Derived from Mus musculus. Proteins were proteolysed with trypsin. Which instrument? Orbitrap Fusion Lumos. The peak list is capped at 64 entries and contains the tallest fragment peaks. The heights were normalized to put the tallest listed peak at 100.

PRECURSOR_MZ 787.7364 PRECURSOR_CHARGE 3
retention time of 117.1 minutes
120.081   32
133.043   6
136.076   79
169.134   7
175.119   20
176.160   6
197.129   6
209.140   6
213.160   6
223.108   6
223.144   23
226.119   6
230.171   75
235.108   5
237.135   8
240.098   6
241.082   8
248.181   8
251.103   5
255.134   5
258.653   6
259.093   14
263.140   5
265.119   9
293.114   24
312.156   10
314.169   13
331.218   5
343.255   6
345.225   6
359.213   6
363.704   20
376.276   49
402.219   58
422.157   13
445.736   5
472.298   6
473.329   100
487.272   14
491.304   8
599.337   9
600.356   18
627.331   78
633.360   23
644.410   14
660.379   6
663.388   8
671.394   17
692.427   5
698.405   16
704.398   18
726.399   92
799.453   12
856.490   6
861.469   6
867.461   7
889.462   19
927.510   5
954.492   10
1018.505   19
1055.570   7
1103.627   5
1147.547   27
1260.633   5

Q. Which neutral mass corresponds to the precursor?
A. Computed: 2360.187 Da. Method: (m/z − 1.00728) × 3.

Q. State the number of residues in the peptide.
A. It contains 16 residues.

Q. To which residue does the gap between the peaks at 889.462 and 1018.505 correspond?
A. Delta = 129.043; match: glutamate (E) (residue mass 129.043).

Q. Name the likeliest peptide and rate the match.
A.
1. [TMT6plex]-GDPQVYEELFSYAC[Carbamidomethyl]PK[TMT6plex] (almost certain)

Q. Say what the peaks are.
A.
376.28: y1
473.33: y2
633.36: y3
704.40: y4
867.46: y5
954.49: y6
402.22: b2
627.33: b4
726.40: b5
889.46: b6
1018.51: b7
1147.55: b8
1260.63: b9
599.34: a4
698.41: a5
861.47: a6
223.11: int(SY-CO)
226.12: int(PQ)
235.11: int(FS)
241.08: int(EE-H2O)
251.10: int(SY)
259.09: int(EE)
263.14: int(VY)
265.12: int(YE-CO)
293.11: int(YE)
422.16: int(YEE)
120.08: imm(F)
133.04: imm(C(cam))
136.08: imm(Y)
230.17: cleaved tag

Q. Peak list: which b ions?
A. b2, b4, b5, b6, b7, b8 and b9.

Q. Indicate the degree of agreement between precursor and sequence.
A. Calculation gives m/z 787.7328, hence an error of +4.6 ppm.

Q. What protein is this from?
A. Eukaryotic translation initiation factor 3 subunit L (Eif3l, Q8QZY1), residues 404 to 419.

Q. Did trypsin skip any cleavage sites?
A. Zero missed sites.